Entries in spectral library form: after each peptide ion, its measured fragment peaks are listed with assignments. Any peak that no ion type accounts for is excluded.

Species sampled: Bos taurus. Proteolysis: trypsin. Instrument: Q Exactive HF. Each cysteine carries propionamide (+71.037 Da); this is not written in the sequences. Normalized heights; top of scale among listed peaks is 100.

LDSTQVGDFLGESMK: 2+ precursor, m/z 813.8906
120.08 41 immonium F
129.10 25 y1-H2O
130.09 13 y1-NH3
147.11 24 y1
200.14 8 int QV-CO
228.14 12 int QV
229.12 18 b2
230.11 9 int TQ
298.14 8 b3-H2O
299.13 8 int STQ-H2O
316.15 9 b3
317.15 15 int STQ
365.18 23 y3
399.18 11 b4-H2O
551.25 26 y5
664.33 13 y6
811.40 15 y7
983.45 100 y9
1082.52 42 y10
1193.56 13 y11-NH3
How sure: confident, 99%

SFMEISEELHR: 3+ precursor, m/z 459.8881
102.06 20 immonium E
104.05 17 immonium M
110.07 22 immonium H
120.08 44 immonium F
158.09 7 y1-NH3
175.12 43 y1
207.11 100 a2
235.11 18 b2
380.19 8 int ELH
554.30 13 y4
683.34 10 y5
770.38 44 y6
883.47 18 y7
How sure: confident, 99%